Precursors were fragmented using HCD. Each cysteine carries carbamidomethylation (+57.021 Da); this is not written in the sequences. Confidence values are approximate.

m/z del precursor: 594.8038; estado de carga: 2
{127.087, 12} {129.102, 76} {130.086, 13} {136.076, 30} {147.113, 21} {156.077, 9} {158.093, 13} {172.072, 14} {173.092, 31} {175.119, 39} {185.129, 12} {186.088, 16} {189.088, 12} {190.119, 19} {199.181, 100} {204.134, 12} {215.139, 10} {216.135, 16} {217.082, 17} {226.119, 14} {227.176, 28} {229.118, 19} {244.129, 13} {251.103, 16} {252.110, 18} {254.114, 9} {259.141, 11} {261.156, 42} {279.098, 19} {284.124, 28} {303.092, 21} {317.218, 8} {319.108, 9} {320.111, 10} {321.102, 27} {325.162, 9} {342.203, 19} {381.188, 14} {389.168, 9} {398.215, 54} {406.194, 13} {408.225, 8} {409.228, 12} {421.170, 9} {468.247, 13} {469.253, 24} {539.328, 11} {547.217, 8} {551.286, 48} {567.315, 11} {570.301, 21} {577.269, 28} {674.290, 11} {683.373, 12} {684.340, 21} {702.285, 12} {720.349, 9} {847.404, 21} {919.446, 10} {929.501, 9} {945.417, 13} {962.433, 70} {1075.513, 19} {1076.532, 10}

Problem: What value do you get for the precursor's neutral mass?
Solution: 1187.593 Da, obtained as 2 × (m/z − 1.00728).

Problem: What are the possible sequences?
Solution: ILDYNTAHNK (0.99)

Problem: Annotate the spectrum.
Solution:
* 129.102 = y(1)-H2O
* 130.086 = y(1)-NH3
* 136.076 = imm. Y
* 147.113 = y(1)
* 173.092 = int. TA
* 199.181 = a(2)
* 227.176 = b(2)
* 229.118 = int. LD
* 244.129 = y(2)-NH3
* 251.103 = int. DY-CO
* 252.110 = int. HN
* 261.156 = y(2)
* 279.098 = int. DY
* 342.203 = b(3)
* 381.188 = y(3)-NH3
* 398.215 = y(3)
* 469.253 = y(4)
* 570.301 = y(5)
* 684.340 = y(6)
* 847.404 = y(7)
* 962.433 = y(8)
* 1075.513 = y(9)

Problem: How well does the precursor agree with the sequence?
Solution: The error is -0.4 ppm relative to the theoretical m/z of 594.8040.